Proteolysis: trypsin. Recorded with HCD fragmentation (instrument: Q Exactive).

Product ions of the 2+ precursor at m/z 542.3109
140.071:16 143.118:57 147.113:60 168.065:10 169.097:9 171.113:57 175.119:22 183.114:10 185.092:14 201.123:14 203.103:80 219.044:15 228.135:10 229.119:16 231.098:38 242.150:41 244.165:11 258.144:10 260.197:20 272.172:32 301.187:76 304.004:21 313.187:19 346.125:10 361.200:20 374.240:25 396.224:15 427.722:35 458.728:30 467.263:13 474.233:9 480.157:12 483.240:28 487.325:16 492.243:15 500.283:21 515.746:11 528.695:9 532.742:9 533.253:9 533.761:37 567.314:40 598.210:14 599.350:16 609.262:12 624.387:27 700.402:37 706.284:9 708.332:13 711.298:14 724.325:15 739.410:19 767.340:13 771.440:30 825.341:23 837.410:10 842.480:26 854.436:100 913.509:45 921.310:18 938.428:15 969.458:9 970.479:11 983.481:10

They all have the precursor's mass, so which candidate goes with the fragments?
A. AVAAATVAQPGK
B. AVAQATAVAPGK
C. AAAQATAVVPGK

Choice A, AVAAATVAQPGK. Matched fragment ions of the b and y series: 11 for A, 6 for B and 2 for C.

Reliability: high, 99%
Fragment ions:
143.12: a2
147.11: y1
171.11: b2
242.15: b3
301.19: y3
313.19: b4
396.22: int. VAQP
467.26: b6-18
500.28: y5
599.35: y6
700.40: y7
771.44: y8
842.48: y9
913.51: y10